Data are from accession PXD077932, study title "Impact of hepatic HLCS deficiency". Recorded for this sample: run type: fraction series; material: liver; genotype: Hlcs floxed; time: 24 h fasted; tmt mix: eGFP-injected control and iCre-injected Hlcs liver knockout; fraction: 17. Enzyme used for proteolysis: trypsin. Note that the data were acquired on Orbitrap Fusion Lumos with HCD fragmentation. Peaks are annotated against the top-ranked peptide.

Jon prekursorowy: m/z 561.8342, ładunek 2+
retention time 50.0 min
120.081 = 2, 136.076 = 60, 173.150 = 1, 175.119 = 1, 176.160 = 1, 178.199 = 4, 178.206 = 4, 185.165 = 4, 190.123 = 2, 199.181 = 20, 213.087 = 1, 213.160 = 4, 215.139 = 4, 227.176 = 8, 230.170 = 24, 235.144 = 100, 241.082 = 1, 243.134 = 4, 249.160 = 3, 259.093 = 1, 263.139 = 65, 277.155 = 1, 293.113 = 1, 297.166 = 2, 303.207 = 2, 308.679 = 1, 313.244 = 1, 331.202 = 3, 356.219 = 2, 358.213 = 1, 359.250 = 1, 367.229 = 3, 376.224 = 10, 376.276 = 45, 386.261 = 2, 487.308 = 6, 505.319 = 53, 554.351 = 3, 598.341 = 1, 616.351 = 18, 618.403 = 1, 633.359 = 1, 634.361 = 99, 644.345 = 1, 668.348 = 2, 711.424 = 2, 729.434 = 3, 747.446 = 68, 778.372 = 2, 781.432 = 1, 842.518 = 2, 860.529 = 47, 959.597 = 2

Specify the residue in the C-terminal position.
Lysine [K].

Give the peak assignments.
136.076	imm. Y
185.165	internal VL-28
199.181	internal LL-28
213.160	internal VL
215.139	internal LE-28
227.176	internal LL
230.170	intact tag
235.144	a2
241.082	internal EE-18
243.134	internal LE
259.093	internal EE
263.139	b2
356.219	internal LLE
358.213	b3-18
359.250	y1-17
376.224	b3
376.276	y1
487.308	y2-18
505.319	y2
616.351	y3-18
634.361	y3
729.434	y4-18
747.446	y4
842.518	y5-18
860.529	y5
959.597	y6

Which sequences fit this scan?
YVLLEEK[TMT6plex]
Match confidence: 99%

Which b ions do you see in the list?
b2 and b3.